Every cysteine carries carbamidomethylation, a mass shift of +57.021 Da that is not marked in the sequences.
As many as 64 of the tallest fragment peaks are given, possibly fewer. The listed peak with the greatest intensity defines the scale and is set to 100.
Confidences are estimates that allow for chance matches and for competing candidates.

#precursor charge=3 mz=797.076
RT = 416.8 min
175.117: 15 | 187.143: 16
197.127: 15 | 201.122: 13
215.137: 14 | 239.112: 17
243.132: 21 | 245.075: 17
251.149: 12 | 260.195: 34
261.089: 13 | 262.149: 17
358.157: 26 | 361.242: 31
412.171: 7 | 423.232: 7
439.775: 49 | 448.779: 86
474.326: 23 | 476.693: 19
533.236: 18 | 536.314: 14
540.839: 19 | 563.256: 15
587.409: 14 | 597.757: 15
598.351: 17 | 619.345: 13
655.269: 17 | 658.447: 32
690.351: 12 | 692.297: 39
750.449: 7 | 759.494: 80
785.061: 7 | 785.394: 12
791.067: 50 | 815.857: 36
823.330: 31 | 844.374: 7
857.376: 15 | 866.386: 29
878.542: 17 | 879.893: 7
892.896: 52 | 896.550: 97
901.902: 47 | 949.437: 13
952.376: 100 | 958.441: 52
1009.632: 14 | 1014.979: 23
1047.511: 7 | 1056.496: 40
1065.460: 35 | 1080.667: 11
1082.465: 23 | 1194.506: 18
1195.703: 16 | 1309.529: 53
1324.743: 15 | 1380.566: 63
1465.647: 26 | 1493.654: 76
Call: RYNEEMELEDAIHTAILTLK [0.99]
PTMs: none
Intensity explained: 91%
Bonds covered: 15 of 19
Protein match: Proteasome subunit alpha type (TRIADDRAFT_38289, B3S8J6)
Order not shown by the fragments: R1-E4, L19-K20
Ion assignments:
int LT-CO	187.143
int LT-H2O	197.127
int LT	215.137
int HT	239.112
int EL	243.132
int ED	245.075
int IH	251.149
y2	260.195
int EM	261.089
int LED	358.157
y3	361.242
b6++	412.171
int AIHT	423.232
y8-H2O++	439.775
y8++	448.779
y4	474.326
b7++	476.693
b8++	533.236
y10++	540.839
b4	563.256
y5	587.409
b9++	597.757
y11++	598.351
b10++	655.269
y6	658.447
b5	692.297
y7	759.494
parent-H2O+++	791.067
b13++	815.857
b6	823.330
b14-H2O++	857.376
b14++	866.386
y8-H2O	878.542
b15-H2O++	892.896
y8	896.550
b15++	901.902
b16-H2O++	949.437
b7	952.376
b16++	958.441
y9	1009.632
b17++	1014.979
b18-H2O++	1056.496
b8	1065.460
y10	1080.667
b9	1194.506
y11	1195.703
b10	1309.529
y12	1324.743
b11	1380.566
a12	1465.647
b12	1493.654

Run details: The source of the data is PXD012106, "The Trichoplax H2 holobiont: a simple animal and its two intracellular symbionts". Organism: Trichoplax sp. H2. Conditions of this sample: material: whole animals. Digestion was done with trypsin. Acquisition: HCD on Q Exactive.